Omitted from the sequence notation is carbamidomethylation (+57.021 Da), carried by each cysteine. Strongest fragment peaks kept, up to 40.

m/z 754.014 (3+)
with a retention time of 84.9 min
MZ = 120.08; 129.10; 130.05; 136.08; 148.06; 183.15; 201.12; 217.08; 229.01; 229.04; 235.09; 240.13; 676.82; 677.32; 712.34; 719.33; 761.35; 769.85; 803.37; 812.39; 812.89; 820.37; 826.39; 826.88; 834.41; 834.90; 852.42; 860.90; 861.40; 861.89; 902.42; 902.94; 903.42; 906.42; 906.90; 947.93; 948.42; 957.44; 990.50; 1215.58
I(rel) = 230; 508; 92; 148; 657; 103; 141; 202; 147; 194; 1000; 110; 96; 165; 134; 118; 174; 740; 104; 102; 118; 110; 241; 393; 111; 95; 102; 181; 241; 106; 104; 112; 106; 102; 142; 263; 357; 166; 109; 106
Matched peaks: 120.08 imm F, 130.05 y1-H2O, 148.06 y1, 201.12 int(LS), 217.08 y2-H2O, 235.09 y2, 240.13 b2-H2O, 676.82 b11++, 712.34 b12++, 719.33 b6, 761.35 b13-NH3++, 769.85 b13++, 803.37 b7-NH3, 820.37 b7, 826.39 b14++, 906.42 b15++, 947.93 b16-H2O++, 948.42 b16-NH3++, 1215.58 b10
Call: KEFNAETFTFHADICTLSE
Match confidence: secure
Modified residues: only the fixed ones
Cleavages seen: 10 of 18
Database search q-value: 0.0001
Protein: Albumin (ALB, P02768)
Protein's organism: Homo sapiens

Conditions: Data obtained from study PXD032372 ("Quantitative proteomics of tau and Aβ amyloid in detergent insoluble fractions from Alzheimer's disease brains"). In terms of species, the sample is from Homo sapiens. The sample: material: frontal cortex; clinical group: Alzheimer's disease. Proteins were cut into peptides with Lys-N. The spectra come from Orbitrap Eclipse, and fragmentation was by HCD.